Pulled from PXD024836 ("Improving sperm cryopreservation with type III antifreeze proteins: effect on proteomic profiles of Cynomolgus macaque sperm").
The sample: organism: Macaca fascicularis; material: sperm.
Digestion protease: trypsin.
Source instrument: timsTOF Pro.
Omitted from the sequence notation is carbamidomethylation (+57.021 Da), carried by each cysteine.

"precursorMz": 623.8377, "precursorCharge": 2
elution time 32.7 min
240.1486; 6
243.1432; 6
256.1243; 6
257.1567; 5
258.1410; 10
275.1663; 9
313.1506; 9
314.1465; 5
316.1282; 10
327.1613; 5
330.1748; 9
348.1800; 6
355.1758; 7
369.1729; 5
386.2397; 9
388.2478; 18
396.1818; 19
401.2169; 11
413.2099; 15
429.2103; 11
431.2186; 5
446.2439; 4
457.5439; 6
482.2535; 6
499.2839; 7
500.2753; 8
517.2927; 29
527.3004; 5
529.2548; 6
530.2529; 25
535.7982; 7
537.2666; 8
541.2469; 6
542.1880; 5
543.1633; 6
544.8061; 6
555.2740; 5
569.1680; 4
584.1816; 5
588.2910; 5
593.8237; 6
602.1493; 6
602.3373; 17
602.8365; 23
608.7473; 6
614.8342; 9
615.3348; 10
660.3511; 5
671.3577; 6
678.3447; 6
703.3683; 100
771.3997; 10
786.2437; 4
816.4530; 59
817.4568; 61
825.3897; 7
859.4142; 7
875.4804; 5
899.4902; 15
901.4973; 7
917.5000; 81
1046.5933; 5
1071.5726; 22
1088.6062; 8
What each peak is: nothing assigned
Sequence: not identified
Precursor neutral mass: 1245.661 Da